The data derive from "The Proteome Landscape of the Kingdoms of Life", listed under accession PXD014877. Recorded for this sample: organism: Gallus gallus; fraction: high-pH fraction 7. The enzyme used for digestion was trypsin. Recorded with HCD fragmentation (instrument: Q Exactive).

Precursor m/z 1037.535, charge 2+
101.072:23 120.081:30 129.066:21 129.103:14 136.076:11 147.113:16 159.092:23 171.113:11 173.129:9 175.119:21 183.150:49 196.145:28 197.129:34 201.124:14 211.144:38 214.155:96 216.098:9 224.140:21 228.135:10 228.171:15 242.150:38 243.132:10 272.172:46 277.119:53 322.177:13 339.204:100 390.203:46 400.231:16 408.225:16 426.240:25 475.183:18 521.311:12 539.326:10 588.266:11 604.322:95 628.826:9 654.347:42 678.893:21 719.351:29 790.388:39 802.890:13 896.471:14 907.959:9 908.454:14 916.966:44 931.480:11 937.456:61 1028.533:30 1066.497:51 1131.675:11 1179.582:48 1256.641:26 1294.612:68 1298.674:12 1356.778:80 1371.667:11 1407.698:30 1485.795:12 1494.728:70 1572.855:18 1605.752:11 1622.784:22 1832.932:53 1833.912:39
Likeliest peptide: QIPLQSLDLEFADGFQPR
Estimated confidence: 99%
Not ruled out: none found
Chemical formula: C94H144N24O29; Intensity explained: 72%; Source protein: ER membrane protein complex subunit 1 (EMC1, Q5ZL00); Taxon: Gallus gallus; Neutral mass: 2073.055 Da; Stretches of unproven order: Q1-I2, G14-F15
Annotation:
101.072 23 a1
120.081 30 immonium F
129.066 21 ?
129.103 14 ?
136.076 11 ?
147.113 16 ?
159.092 23 ?
171.113 11 ?
173.129 9 internal-SL-CO
175.119 21 y1
183.150 49 internal-IP-CO
196.145 28 ?
197.129 34 ?
201.124 14 internal-SL
211.144 38 internal-IP
214.155 96 a2
216.098 9 internal-QS
224.140 21 b2-H2O
228.135 10 ?
228.171 15 ?
242.150 38 b2
243.132 10 internal-LE
272.172 46 y2
277.119 53 internal-EF
322.177 13 b3-NH3
339.204 100 b3
390.203 46 internal-LEF
400.231 16 y3
408.225 16 ?
426.240 25 ?
475.183 18 ?
521.311 12 ?
539.326 10 ?
588.266 11 ?
604.322 95 y5
628.826 9 ?
654.347 42 internal-PLQSLD
678.893 21 ?
719.351 29 y6
790.388 39 y7
802.890 13 y14-H2O^2
896.471 14 ?
907.959 9 y16-H2O^2
908.454 14 y16-NH3^2
916.966 44 y16^2
931.480 11 ?
937.456 61 y8
1028.533 30 parent-H2O^2
1066.497 51 y9
1131.675 11 ?
1179.582 48 y10
1256.641 26 ?
1294.612 68 y11
1298.674 12 ?
1356.778 80 ?
1371.667 11 ?
1407.698 30 y12
1485.795 12 ?
1494.728 70 y13
1572.855 18 ?
1605.752 11 y14-NH3
1622.784 22 y14
1832.932 53 y16
1833.912 39 ?